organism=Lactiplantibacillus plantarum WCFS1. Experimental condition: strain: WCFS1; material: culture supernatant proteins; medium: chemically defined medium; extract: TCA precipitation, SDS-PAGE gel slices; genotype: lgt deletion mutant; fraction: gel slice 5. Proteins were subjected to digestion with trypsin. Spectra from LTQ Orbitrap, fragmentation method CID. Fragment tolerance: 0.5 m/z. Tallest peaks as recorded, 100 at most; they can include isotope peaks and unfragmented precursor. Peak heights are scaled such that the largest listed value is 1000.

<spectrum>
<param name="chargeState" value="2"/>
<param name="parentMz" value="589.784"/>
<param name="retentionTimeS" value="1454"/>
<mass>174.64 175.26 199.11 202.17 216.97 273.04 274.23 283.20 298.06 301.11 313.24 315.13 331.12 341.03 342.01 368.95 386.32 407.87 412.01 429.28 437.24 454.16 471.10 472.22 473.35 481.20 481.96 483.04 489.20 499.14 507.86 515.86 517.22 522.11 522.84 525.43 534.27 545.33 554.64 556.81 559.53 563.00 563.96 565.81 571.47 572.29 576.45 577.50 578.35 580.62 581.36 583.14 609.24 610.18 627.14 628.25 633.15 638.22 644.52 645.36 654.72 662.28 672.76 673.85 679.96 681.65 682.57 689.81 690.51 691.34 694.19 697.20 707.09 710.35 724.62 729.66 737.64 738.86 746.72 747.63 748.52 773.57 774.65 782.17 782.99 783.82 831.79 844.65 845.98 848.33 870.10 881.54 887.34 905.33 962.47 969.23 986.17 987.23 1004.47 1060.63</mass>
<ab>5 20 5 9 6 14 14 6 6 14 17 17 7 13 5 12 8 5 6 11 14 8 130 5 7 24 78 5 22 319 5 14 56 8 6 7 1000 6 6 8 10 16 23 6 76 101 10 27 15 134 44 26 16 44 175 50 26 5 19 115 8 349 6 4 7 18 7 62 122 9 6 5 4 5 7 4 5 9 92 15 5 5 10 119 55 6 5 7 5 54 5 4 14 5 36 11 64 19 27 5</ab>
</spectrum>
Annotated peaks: 175.26 -> y1; 534.27 -> y4; 662.28 -> y5; 848.33 -> y6; 962.47 -> y7; 481.96 -> y7(2+); 1004.47 -> b8; 499.14 -> b4-18; 627.14 -> b5-18; 489.20 -> a4; 645.36 -> y5-17 or b5; 580.62 -> prec-18(2+)
Proposed peptide: ESNWQPYVR
Estimated confidence: 99%
Other contenders: none
Modifications: none
Formula: C53H75N15O16
Calculated monoisotopic mass: 1177.5516 Da
Intensity explained: 57%
Bond coverage: 5 of 8
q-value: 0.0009
Source protein: Extracellular transglycosylase, with LysM peptidoglycan binding domain (lp_3014, F9USE1)
Residues: 155-163